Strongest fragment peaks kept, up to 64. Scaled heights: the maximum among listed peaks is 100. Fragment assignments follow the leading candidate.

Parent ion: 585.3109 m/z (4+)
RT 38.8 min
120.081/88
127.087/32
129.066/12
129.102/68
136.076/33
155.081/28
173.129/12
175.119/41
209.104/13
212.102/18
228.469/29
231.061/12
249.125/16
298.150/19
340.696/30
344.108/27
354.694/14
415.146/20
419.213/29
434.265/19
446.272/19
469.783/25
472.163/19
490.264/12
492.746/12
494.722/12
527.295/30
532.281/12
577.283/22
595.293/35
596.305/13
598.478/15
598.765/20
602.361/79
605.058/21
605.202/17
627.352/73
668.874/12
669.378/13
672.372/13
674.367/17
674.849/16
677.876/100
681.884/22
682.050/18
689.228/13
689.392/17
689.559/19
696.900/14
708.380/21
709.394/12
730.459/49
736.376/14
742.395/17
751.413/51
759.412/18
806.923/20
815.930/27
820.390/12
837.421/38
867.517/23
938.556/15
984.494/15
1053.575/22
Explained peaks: 175.119 (y1 +R), 446.272 (y4 +ALS), 602.361 (y6 +GV), 730.459 (y7 +K), 867.517 (y8 +H), 434.265 (y8^2), 938.556 (y9 +A), 469.783 (y9^2), 1053.575 (y10 +D), 527.295 (y10^2), 627.352 (y12^2 +SL), 677.876 (y13^2 +T), 751.413 (y14^2 +F), 815.930 (y15^2 +E), 595.293 (b6), 298.150 (b6^2), 708.380 (b7 +I), 354.694 (b7^2), 837.421 (b8 +E), 419.213 (b8^2), 984.494 (b9 +F), 492.746 (b9^2), 668.874 (y13-18^2), 742.395 (y14-18^2), 806.923 (y15-18^2), 577.283 (b6-18), 820.390 (b8-17), 209.104 (internal AH), 249.125 (internal FT), 120.081 (imm F), 669.378 (y13-18^2 iso1)
Proposed sequence: KGHNGTIEFTSLDAHKGVALSR
Reliability: firm
Molecular formula: C101H164N32O32 | Theoretical neutral mass: 2337.2189 Da | Precursor mass error: -1.9 ppm | Share of listed intensity explained: 60% | Bond coverage: 12 of 21 | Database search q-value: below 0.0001 | Observed mass: 2337.214 Da | Order not fixed by the main ion series: K1-T6, S11-L12, G17-V18, A19-S21

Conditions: Organism of origin: Homo sapiens. Sample conditions: strain: HEK-293T; material: nuclear extract; extract: mNeonGreen-Trap immunoprecipitation. Proteins were cut into peptides with trypsin. Fragment spectra were generated by HCD and measured on Orbitrap Exploris 480.